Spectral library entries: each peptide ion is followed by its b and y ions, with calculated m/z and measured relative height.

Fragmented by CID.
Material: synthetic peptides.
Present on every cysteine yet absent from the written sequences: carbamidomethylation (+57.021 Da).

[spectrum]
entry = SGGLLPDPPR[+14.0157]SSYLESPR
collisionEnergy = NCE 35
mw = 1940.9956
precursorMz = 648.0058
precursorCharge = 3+
m/z|Abundance|assignment
757.884|100|y13^2+
814.426|21|y14^2+
428.250|18|b5
315.166|6|b4
651.844|4|y11^2+
382.701|2|y6^2+
640.330|2|b7
899.478|1|y16^2+

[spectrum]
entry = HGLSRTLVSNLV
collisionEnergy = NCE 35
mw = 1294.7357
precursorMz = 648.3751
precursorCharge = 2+
m/z|Abundance|assignment
589.836|100|b11^2+
533.294|56|b10^2+
864.505|21|b8
432.245|8|y4
1158.684|7|y11
765.437|6|b7
988.579|5|y9
1101.663|5|y10
1065.580|4|b10
476.272|3|b9^2+
951.537|3|b9
308.172|2|b3
531.314|2|y5
195.088|1|b2
383.222|1|b7^2+
551.305|1|b5
901.547|1|y8

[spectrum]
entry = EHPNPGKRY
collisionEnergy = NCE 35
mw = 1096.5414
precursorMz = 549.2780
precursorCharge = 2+
m/z|Abundance|assignment
831.447|100|y7
484.757|45|y8^2+
267.109|26|b2
416.227|23|y7^2+
620.352|19|y5
458.741|10|b8^2+
478.204|3|b4
523.299|3|y4

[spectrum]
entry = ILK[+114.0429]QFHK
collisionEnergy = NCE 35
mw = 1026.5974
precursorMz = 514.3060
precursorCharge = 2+
m/z|Abundance|assignment
457.764|100|y6^2+
801.437|96|y5
401.222|87|y5^2+
881.499|38|b6
469.313|36|b3
559.299|30|y4
431.240|17|y3
227.175|16|b2
744.440|13|b5
284.172|11|y2
914.521|6|y6
441.253|4|b6^2+
597.372|4|b4
372.724|3|b5^2+
147.113|2|y1

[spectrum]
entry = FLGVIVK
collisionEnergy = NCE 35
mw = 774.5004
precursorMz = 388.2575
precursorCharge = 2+
m/z|Abundance|assignment
515.355|100|y5
261.160|32|b2
628.439|6|y6
629.402|4|b6
359.265|2|y3
417.250|1|b4